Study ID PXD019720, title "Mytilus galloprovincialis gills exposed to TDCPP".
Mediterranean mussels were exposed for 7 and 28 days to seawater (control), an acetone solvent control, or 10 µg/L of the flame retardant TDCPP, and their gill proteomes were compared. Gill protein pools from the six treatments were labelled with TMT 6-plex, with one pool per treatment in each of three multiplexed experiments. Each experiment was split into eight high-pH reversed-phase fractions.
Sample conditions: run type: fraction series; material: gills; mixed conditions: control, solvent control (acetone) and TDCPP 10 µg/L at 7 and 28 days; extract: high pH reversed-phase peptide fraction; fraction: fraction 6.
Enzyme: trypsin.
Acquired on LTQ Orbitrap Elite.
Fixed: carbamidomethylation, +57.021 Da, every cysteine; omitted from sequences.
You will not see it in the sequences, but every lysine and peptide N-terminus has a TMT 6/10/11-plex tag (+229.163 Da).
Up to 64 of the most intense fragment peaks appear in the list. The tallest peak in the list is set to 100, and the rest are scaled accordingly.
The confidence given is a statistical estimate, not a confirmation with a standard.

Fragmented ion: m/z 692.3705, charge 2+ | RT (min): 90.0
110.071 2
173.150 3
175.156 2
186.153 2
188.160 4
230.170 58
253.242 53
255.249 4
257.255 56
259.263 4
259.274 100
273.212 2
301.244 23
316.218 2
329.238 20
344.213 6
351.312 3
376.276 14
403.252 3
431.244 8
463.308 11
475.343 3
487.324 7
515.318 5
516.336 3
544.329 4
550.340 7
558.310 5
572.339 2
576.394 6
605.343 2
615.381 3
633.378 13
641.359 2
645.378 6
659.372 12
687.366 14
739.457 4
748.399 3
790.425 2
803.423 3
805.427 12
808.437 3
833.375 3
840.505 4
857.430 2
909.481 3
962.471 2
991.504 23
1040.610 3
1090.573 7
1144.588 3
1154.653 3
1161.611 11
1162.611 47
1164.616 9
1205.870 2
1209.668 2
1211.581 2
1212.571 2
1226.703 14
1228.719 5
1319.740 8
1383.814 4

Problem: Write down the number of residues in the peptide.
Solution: 8 residues.

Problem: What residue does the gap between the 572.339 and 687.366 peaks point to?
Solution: gap=115.027; residue=aspartate (D); residue mass=115.027

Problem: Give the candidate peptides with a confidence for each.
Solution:
1) VWGDM[Oxidation]SSK, 99%

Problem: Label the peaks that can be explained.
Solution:
  376.276 y1
  463.308 y2
  550.340 y3
  329.238 b1
  515.318 b2
  572.339 b3
  687.366 b4
  633.378 y4-CH4SO
  748.399 y5-CH4SO
  805.427 y6-CH4SO
  991.504 y7-CH4SO
  857.430 b6-CH4SO
  301.244 a1
  487.324 a2
  659.372 a4
  230.170 cleaved tag

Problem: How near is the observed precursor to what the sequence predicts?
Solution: Theory gives m/z 692.3708; the error is then -0.4 ppm.